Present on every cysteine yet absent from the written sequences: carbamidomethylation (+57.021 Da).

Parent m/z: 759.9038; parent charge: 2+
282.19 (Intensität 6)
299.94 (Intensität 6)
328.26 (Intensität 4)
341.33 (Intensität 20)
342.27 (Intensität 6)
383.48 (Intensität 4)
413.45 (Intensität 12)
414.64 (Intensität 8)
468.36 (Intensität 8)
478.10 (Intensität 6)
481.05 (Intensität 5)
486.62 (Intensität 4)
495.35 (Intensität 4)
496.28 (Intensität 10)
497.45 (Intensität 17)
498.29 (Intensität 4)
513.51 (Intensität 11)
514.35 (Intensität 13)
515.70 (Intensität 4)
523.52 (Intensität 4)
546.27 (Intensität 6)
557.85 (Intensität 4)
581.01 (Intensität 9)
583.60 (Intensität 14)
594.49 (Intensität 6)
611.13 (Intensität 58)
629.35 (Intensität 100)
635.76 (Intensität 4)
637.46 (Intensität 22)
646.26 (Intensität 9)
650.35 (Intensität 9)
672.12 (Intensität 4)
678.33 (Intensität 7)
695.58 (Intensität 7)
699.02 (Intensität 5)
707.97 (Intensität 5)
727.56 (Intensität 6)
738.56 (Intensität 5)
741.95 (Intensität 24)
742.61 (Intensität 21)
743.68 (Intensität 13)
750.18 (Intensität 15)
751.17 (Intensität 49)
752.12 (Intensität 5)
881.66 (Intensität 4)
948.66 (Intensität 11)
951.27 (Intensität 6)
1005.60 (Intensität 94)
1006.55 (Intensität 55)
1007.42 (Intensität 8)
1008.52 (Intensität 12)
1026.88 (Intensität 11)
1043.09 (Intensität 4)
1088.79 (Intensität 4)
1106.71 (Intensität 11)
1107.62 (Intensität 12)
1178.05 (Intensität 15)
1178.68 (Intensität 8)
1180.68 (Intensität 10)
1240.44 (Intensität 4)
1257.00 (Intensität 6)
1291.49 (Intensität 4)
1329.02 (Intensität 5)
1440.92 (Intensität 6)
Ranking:
1. NLLATPSANN[Deamidated]LFSR (0.35)
2. another sequence or form (0.65)
Measured neutral mass: 1517.793 Da
Peak identities: 637.46 = y5; 1006.55 = y9; 1107.62 = y10; 1178.68 = y11; 341.33 = b3; 513.51 = b5; 581.01 = y11-H2O(2+); 495.35 = b5-H2O; 496.28 = b5-NH3; 751.17 = prec-H2O(2+); 1007.42 = y9+i

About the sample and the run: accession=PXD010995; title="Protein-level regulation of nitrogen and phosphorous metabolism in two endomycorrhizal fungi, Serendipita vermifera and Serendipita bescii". In terms of species, the sample is from Serendipita vermifera MAFF 305830. The peptides come from proteins digested with trypsin. Low-resolution MS/MS; allow 0.5 m/z on fragment masses.